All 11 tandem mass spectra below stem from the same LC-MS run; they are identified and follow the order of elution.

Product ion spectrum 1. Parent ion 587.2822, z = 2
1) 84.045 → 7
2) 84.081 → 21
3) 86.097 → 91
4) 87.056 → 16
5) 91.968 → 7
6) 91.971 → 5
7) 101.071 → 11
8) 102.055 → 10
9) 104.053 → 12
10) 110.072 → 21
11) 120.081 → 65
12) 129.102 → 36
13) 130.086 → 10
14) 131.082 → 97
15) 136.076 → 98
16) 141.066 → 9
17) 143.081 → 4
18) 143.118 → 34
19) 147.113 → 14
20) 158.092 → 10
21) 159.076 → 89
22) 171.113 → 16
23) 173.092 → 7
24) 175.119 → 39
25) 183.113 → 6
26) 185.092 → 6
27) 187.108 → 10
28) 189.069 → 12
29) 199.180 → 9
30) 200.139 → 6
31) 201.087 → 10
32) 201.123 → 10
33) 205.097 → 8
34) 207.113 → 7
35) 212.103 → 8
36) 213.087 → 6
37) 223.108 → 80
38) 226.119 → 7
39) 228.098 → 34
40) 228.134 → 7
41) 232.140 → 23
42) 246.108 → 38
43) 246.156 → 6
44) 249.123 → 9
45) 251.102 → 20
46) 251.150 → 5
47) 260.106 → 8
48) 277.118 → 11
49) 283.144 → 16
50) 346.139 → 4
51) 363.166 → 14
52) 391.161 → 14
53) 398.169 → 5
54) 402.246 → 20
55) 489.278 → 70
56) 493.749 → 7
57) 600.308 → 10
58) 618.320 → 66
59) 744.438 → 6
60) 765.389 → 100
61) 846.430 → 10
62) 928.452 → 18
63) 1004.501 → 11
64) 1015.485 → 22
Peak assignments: y(1) +R (175.119), y(2) +G (232.140), y(4) +GI (402.246), y(5) +S (489.278), y(6) +E (618.320), y(7) +F (765.389), y(8) +Y (928.452), y(9) +S (1015.485), b(2) +SA (159.076), b(3) +S (246.108), y(1)-NH3 (158.092), y(6)-H2O (600.308), b(2)-H2O (141.066), b(3)-H2O (228.098), b(4)-H2O (391.161), a(2) (131.082), internal GI-CO (143.118), internal GI (171.113), internal SY-CO (223.108), internal GIG (228.134), internal FE-CO (249.123), internal SY (251.102), internal FE (277.118), internal SYF (398.169), immonium E-H2O (84.045), immonium L/I (86.097), immonium E (102.055), immonium F (120.081), immonium Y (136.076)
Leading candidate: SASYFESGIGR
How sure: secure, 99%
Calculated monoisotopic mass: 1172.5462 Da | Measured neutral mass: 1172.550 Da

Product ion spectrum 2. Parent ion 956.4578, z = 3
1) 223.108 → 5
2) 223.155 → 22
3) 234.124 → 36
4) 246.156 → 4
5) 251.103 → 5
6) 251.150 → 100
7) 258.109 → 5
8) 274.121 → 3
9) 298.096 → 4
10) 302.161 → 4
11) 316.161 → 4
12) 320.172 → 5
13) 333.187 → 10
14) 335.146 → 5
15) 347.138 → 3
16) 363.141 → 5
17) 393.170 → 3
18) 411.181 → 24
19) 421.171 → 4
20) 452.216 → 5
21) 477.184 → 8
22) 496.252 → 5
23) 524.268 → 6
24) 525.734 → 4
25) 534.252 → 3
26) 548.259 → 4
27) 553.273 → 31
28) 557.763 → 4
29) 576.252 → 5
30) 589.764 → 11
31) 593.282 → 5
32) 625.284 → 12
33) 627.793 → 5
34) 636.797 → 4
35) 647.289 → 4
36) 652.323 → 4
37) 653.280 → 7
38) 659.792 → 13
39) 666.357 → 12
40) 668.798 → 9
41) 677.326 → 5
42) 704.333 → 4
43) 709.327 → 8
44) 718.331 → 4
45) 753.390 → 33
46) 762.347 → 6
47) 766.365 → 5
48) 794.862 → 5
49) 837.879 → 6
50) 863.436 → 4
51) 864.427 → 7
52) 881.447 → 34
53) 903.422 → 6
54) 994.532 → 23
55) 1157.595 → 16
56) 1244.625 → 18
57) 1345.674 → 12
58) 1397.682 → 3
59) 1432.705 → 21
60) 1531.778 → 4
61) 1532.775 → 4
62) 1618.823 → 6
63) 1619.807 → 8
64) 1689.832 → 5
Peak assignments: y(2) +AR (246.156), y(3) +S (333.187), y(4) +Y (496.252), y(5) +G (553.273), y(6) +L (666.357), y(7) +S (753.390), y(8) +Q (881.447), y(9) +L (994.532), y(10) +Y (1157.595), y(11) +S (1244.625), y(12) +T (1345.674), y(13) +S (1432.705), y(14) +V (1531.778), y(16) +AS (1689.832), b(2) +LH (251.150), b(3) +C(+57.02) (411.181), b(4) +L (524.268), b(5) +Q (652.323), b(6) +N (766.365), b(7) +H (903.422), b(7)++ (452.216), b(8)++ +M(+15.99) (525.734), b(9)++ +Q (589.764), b(10)++ +A (625.284), b(11)++ +S (668.798), b(12)++ +V (718.331), y(3)-NH3 (316.161), y(8)-H2O (863.436), y(8)-NH3 (864.427), b(3)-H2O (393.170), b(11)-H2O++ (659.792), b(12)-H2O++ (709.327), a(2) (223.155), internal SY-CO (223.108), internal SY (251.103), internal C(+57.02)L (274.121), internal HC(+57.02) (298.096), internal M(+15.99)QA (347.138), y(14) M+1 (1532.775)
Leading candidate: LHC(+57.02)LQNHM(+15.99)QASVSTSYLQSLGYSAR
How sure: secure, 99%
Calculated monoisotopic mass: 2866.3490 Da | Measured neutral mass: 2866.352 Da

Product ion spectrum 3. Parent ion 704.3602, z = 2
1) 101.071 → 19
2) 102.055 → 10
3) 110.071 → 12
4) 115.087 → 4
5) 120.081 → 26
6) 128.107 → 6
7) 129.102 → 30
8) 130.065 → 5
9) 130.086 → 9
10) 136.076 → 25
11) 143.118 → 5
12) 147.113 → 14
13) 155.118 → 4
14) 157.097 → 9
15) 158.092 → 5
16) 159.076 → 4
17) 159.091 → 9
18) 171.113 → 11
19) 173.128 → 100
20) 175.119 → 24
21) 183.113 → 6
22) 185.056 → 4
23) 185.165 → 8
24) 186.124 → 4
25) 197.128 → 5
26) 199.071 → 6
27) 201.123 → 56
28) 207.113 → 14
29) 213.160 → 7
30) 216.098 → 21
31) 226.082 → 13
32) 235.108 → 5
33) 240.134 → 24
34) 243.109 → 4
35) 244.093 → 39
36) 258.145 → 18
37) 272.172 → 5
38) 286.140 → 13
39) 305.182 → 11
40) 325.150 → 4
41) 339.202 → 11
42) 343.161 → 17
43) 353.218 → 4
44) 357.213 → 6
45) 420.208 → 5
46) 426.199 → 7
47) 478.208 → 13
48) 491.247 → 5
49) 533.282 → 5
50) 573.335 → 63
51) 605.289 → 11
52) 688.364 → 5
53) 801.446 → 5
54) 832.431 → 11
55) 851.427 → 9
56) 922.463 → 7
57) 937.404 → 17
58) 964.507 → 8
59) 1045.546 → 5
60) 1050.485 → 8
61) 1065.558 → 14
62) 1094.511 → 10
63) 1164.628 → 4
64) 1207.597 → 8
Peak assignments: y(1) +K (147.113), y(3) +GT (305.182), y(4) +D (420.208), y(5) +A (491.247), y(6) +N (605.289), y(8) +FV (851.427), y(9) +A (922.463), y(11) +GD (1094.511), y(12) +L (1207.597), b(2) +TV (201.123), y(1)-H2O (129.102), y(1)-NH3 (130.086), b(2)-H2O (183.113), b(4)-H2O (353.218), a(2) (173.128), internal LGD (286.140), immonium F (120.081)
Leading candidate: TVLGDAFVNADGTK
How sure: secure, 99%
Calculated monoisotopic mass: 1406.7042 Da | Measured neutral mass: 1406.706 Da
Likely also present: NEVTYLDPSLTR, 2+, precursor 704.36. Ions: y(1) (175.119), b(2) (244.093), b(3) (343.161), y(5) (573.335), y(6) (688.364), y(7) (801.446), y(8) (964.507), y(9) (1065.558), y(10) (1164.628)

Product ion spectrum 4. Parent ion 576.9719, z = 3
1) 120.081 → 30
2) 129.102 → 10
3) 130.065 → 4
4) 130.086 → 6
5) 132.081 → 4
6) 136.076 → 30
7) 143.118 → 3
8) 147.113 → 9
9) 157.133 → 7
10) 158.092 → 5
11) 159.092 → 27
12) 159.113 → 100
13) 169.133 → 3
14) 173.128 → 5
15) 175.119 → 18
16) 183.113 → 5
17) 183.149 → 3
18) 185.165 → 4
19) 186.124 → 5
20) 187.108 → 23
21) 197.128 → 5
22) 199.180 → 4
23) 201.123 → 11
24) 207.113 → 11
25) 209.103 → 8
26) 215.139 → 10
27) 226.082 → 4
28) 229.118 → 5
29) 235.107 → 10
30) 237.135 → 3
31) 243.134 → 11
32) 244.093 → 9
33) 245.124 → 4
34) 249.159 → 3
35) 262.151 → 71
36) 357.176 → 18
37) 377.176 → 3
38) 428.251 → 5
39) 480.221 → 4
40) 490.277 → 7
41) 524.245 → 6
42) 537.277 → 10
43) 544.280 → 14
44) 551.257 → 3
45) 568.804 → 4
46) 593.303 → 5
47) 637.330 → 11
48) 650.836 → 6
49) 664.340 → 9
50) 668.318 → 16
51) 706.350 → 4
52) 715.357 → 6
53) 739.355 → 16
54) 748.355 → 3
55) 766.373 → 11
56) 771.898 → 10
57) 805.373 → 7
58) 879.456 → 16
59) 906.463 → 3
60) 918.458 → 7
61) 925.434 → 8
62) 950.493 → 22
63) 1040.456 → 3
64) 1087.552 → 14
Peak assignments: y(1) +R (175.119), y(2) +S (262.151), y(3) +D (377.176), y(4) +F (524.245), y(5) +I (637.330), y(6) +E (766.373), y(7) +L (879.456), y(8) +A (950.493), y(9) +H (1087.552), y(9)++ (544.280), y(11)++ +NV (650.836), y(12)++ +E (715.357), y(13)++ +I (771.898), b(2) +SV (187.108), y(1)-NH3 (158.092), y(2)-NH3 (245.124), y(6)-H2O (748.355), y(12)-H2O++ (706.350), a(2) (159.113), internal HA (209.103), internal IE-CO (215.139), internal EN-H2O (226.082), internal VH (237.135), internal IE (243.134), internal EN (244.093), internal IEN (357.176), internal ENVH (480.221), immonium F (120.081)
Leading candidate: SVIENVHALEIFDSR
How sure: secure, 99%
Calculated monoisotopic mass: 1727.8842 Da | Measured neutral mass: 1727.894 Da

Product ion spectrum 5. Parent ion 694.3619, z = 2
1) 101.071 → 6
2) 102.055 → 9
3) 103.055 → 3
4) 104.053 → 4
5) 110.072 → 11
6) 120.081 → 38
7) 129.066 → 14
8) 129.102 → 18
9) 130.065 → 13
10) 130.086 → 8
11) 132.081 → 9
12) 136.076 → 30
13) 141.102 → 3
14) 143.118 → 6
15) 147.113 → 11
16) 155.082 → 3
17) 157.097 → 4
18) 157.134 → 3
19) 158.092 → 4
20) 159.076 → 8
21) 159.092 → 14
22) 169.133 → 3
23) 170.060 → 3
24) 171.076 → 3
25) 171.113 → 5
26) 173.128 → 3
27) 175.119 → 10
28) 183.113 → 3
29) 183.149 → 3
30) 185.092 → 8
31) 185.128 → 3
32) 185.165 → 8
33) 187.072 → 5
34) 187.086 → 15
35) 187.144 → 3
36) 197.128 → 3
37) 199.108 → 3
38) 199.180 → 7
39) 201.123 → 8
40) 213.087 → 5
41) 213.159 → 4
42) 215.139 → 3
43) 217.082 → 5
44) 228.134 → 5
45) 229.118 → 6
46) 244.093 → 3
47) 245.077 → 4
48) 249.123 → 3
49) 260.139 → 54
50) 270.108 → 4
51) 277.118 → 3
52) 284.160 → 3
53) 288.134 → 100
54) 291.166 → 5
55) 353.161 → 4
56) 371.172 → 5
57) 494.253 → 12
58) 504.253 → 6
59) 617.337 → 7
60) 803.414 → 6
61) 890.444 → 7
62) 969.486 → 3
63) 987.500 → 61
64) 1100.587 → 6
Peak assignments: y(1) +R (175.119), y(4) +QSN (504.253), y(5) +I (617.337), y(6) +W (803.414), y(7) +S (890.444), y(8) +P (987.500), y(8)++ (494.253), y(9) +I (1100.587), b(2) +TW (288.134), y(1)-NH3 (158.092), y(8)-H2O (969.486), a(2) (260.139), internal PS-CO (157.097), internal PS (185.092), internal PSW-H2O (353.161), internal PSW (371.172), immonium Q (101.071), immonium W (159.092)
Leading candidate: TWIPSWIQSNR
How sure: secure, 99%
Calculated monoisotopic mass: 1386.7044 Da | Measured neutral mass: 1386.709 Da

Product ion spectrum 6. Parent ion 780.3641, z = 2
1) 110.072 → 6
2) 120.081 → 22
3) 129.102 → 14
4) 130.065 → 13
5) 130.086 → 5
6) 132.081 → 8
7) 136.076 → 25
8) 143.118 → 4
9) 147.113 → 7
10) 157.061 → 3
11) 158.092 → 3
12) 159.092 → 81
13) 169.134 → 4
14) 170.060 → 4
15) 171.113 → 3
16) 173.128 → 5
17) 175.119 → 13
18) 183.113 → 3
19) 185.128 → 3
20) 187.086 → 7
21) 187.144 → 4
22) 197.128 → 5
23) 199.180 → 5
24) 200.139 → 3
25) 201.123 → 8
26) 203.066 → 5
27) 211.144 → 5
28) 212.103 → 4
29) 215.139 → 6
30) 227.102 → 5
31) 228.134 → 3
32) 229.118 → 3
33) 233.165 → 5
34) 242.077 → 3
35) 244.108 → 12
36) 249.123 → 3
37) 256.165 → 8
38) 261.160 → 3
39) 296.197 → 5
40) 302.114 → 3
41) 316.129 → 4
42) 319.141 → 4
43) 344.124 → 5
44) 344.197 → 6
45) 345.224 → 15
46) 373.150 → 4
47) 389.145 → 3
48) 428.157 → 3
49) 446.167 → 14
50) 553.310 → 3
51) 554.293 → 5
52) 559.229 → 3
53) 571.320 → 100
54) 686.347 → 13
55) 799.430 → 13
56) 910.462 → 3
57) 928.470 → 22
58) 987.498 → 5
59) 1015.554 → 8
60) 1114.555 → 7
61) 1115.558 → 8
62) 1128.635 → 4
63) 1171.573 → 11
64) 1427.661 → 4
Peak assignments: y(1) +R (175.119), y(3) +GL (345.224), y(5) +PE (571.320), y(6) +D (686.347), y(7) +I (799.430), y(8) +E (928.470), y(9) +W (1114.555), y(10) +G (1171.573), b(2) +SD (203.066), b(3) +W (389.145), b(4) +G (446.167), y(1)-NH3 (158.092), y(5)-H2O (553.310), y(5)-NH3 (554.293), y(8)-H2O (910.462), b(4)-H2O (428.157), internal GL-CO (143.118), internal GL (171.113), internal ID-CO (201.123), internal PE (227.102), internal ID (229.118), internal WG (244.108), internal DW (302.114), internal WE (316.129), internal GWE (373.150), internal WGWE (559.229), immonium W (159.092), y(9) M+1 (1115.558)
Leading candidate: SDWGWEIDPEGLR
How sure: secure, 99%
Calculated monoisotopic mass: 1558.7052 Da | Measured neutral mass: 1558.714 Da

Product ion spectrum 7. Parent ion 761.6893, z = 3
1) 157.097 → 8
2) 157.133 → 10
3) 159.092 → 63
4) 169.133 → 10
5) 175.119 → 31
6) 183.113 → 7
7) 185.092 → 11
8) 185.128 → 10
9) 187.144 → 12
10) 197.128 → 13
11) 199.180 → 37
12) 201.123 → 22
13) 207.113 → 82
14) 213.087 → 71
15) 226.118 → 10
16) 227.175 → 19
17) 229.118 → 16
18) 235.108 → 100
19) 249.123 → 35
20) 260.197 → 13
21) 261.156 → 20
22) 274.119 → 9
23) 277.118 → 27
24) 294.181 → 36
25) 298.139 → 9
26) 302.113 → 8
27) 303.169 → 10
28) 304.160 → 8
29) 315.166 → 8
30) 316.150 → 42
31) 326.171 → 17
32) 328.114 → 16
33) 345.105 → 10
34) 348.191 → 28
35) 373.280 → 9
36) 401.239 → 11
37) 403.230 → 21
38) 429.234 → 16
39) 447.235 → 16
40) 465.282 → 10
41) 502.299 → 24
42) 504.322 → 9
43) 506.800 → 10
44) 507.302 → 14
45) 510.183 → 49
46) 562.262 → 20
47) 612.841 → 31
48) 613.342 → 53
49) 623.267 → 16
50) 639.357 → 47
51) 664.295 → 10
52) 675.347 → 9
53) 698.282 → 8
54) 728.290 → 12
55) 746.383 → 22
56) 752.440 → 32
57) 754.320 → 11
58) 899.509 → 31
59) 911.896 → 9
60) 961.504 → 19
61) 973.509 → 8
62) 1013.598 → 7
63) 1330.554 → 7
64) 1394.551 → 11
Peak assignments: y(2) +FK (294.181), y(6) (728.290), y(12) (1394.551), y(13)++ +L (754.320), y(16)++ +SDI (911.896), b(2) +YA (235.108), b(3) +I (348.191), y(6)-CH4SO (664.295), y(12)-CH4SO (1330.554), a(2) (207.113), internal LSD-H2O (298.139), internal LSD (316.150), internal ILSD (429.234)
Leading candidate: YAILSDILGDEDHLGDM(+15.99)DFK
How sure: probable, 90%
Calculated monoisotopic mass: 2282.0413 Da | Measured neutral mass: 2282.046 Da

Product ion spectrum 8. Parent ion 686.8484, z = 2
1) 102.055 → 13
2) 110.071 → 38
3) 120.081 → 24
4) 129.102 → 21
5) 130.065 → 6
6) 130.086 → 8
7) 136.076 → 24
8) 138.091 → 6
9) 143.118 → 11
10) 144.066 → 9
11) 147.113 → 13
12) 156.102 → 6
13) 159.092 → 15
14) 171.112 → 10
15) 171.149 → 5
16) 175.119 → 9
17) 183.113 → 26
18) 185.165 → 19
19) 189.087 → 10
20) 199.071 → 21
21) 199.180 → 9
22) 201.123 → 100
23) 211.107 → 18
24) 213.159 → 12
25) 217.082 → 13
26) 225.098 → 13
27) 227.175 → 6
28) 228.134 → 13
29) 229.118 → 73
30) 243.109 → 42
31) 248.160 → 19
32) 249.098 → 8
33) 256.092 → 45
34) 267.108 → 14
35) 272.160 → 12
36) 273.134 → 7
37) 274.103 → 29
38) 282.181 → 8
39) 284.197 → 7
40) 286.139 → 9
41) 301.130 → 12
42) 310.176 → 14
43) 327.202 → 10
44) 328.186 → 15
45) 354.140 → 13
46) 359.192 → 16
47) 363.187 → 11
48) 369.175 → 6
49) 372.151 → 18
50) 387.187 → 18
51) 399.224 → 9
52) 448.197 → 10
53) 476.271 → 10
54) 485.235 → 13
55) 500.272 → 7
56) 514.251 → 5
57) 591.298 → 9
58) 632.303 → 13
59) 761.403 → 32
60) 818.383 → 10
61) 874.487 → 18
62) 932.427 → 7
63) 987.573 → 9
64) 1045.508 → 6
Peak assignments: y(2) +HS (243.109), y(3) +E (372.151), y(4) +I (485.235), y(5) +F (632.303), y(6) +W (818.383), y(7) +N (932.427), y(8) +L (1045.508), b(2) +EV (229.118), b(3) +V (328.186), y(2)-H2O (225.098), y(3)-H2O (354.140), y(8)-H2O++ (514.251), b(2)-H2O (211.107), b(3)-H2O (310.176), a(1) (102.055), a(2) (201.123), internal VL-CO (185.165), internal VL (213.159), internal LN (228.134), internal EH-H2O (249.098), internal EH (267.108), internal NW-CO (273.134), internal NW (301.130), internal VLN (327.202), internal NWF (448.197), immonium H (110.071), immonium F (120.081), immonium W (159.092)
Leading candidate: EVVLNWFIEHS
How sure: secure, 99%
Calculated monoisotopic mass: 1371.6823 Da | Measured neutral mass: 1371.682 Da

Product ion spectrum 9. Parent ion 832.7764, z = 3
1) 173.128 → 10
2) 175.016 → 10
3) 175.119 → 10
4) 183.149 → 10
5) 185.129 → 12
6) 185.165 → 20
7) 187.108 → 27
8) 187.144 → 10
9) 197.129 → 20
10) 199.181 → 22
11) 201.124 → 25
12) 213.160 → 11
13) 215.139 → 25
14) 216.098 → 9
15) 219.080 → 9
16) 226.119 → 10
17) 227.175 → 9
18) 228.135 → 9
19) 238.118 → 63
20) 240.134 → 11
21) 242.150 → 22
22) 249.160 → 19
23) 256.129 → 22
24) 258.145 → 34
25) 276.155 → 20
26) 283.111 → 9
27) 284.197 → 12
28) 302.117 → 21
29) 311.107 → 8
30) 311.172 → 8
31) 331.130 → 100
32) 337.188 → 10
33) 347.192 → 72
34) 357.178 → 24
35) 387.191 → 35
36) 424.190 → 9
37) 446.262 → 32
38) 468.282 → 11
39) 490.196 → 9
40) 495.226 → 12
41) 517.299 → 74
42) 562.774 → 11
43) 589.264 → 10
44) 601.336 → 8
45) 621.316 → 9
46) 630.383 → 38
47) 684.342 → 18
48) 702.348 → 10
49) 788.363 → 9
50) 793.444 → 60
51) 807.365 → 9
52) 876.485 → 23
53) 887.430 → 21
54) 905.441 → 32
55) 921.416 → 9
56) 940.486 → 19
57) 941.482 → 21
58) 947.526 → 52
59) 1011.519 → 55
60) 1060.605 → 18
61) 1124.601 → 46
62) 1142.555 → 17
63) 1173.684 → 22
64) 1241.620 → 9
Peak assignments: y(2) +EK (276.155), y(3) +A (347.192), y(4) +V (446.262), y(5) +A (517.299), y(6) +I (630.383), y(7) +Y (793.444), y(8) +M(+15.99) (940.486), y(9) +A (1011.519), y(10) +L (1124.601), b(2) +VS (187.108), b(9) (905.441), y(2)-H2O (258.145), y(8)-CH4SO (876.485), y(9)-CH4SO (947.526), y(10)-CH4SO (1060.605), y(11)-CH4SO (1173.684), b(4)-H2O (357.178), b(6)-H2O (589.264), b(7)-H2O (702.348), b(9)-H2O (887.430), b(12)-H2O (1142.555), b(13)-H2O (1241.620), internal LA (185.129), internal VL-CO (185.165), internal TI-CO (187.144), internal TI-H2O (197.129), internal LL-CO (199.181), internal VL (213.160), internal TI (215.139), internal SM (219.080), internal LL (227.175), internal IN (228.135), internal PAS-H2O (238.118), internal APA (240.134), internal AVA (242.150), internal PAS (256.129), internal M(+15.99)Y-CO (283.111), internal IAV (284.197), internal M(+15.99)Y (311.107), internal M(+15.99)YI (424.190), internal PASVL (468.282), internal LAM(+15.99)Y (495.226), y(8) M+1 (941.482)
Leading candidate: VSTSMTINAPASVLLAM(+15.99)YIAVAEK
How sure: probable, 90%
Calculated monoisotopic mass: 2495.3015 Da | Measured neutral mass: 2495.307 Da

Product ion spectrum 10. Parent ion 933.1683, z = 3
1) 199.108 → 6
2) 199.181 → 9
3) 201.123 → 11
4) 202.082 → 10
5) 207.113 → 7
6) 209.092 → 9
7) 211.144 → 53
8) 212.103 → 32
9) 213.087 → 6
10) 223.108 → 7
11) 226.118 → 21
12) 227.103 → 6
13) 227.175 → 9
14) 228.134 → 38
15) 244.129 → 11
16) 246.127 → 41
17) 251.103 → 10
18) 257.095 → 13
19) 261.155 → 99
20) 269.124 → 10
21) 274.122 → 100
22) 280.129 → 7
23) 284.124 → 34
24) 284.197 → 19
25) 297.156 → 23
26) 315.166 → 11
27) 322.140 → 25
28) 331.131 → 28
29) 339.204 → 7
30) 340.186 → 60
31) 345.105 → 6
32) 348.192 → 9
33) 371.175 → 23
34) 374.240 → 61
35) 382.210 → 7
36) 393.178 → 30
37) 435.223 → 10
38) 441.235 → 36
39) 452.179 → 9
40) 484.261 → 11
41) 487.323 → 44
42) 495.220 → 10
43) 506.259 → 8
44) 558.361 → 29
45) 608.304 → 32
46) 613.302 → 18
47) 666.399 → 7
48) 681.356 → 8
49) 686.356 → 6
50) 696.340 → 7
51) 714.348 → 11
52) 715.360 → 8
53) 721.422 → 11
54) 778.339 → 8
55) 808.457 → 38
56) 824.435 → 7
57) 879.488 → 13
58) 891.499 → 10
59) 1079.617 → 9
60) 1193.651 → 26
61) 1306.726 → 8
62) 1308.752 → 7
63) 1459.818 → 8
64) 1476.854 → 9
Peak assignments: y(2) +NK (261.155), y(3) +I (374.240), y(4) +I (487.323), y(5) +A (558.361), y(6) +Y (721.422), y(7) +S (808.457), y(8) +A (879.488), y(10) +SL (1079.617), y(11) +N (1193.651), y(12) +I (1306.726), y(14) +GL (1476.854), b(2) +LC(+57.02) (274.122), b(3) +P (371.175), b(4) +I (484.261), b(5) +E (613.302), b(6) +T (714.348), y(2)-NH3 (244.129), y(14)-NH3 (1459.818), b(6)-H2O (696.340), a(2) (246.127), a(6) (686.356), internal TP (199.108), internal LI-CO (199.181), internal SL (201.123), internal NS (202.082), internal PE-H2O (209.092), internal PI (211.144), internal PN (212.103), internal SY-CO (223.108), internal PE (227.103), internal LI (227.175), internal NI (228.134), internal SY (251.103), internal GPN (269.124), internal PEG (284.124), internal IGL (284.197), internal INS-H2O (297.156), internal INS (315.166), internal ASY (322.140), internal PIE (340.186), internal YAI (348.192), internal GPNI (382.210), internal ASYA (393.178), internal LASY (435.223), internal PIET (441.235), internal PEGPN (495.220), internal PEGPNI (608.304)
Leading candidate: LC(+57.02)PIETPEGPNIGLINSLASYAIINK
How sure: secure, 99%
Calculated monoisotopic mass: 2796.4732 Da | Measured neutral mass: 2796.483 Da

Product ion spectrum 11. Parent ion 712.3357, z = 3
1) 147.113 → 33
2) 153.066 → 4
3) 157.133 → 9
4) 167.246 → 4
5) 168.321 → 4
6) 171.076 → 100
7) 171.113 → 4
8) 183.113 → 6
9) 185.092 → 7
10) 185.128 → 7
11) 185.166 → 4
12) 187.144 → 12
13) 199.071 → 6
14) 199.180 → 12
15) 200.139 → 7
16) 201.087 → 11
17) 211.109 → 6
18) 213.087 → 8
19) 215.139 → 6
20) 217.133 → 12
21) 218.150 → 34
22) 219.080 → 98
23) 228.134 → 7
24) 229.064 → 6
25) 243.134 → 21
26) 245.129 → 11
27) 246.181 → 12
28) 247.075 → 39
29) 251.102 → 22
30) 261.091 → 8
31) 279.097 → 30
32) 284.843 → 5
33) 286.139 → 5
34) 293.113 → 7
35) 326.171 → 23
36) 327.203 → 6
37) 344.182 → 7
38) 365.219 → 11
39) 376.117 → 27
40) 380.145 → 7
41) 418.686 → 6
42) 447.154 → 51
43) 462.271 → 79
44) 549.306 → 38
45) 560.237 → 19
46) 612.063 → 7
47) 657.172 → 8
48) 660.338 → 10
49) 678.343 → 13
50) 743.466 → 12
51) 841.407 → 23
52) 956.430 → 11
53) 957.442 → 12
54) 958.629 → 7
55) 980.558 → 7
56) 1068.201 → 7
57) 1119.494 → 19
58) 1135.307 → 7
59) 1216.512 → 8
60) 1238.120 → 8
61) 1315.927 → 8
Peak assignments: y(1) +K (147.113), y(2) +A (218.150), y(3) +F (365.219), y(3)++ (183.113), y(4) +P (462.271), y(5) +S (549.306), y(6) +E (678.343), y(7) +Y (841.407), y(8) +D (956.430), y(9) +Y (1119.494), b(2) +DM (247.075), b(3) +E (376.117), b(4) +A (447.154), b(5) +I (560.237), y(2)-H2O (200.139), y(6)-H2O (660.338), b(2)-H2O (229.064), a(2) (219.080), internal AI-CO (157.133), internal SP (185.092), internal AI (185.128), internal TI-CO (187.144), internal EA (201.087), internal TI (215.139), internal PF-CO (217.133), internal LE (243.134), internal PF (245.129), internal YD-CO (251.102), internal ME (261.091), internal YD (279.097), internal YE (293.113), internal LET-H2O (326.171), internal LET (344.182), internal YES (380.145), y(8) M+1 (957.442)
Leading candidate: DMEAILETIYDYESPFAK
How sure: secure, 99%
Calculated monoisotopic mass: 2133.9816 Da | Measured neutral mass: 2133.985 Da

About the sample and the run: The enzyme used for digestion was trypsin. Acquisition details: instrument Q Exactive, fragmentation HCD.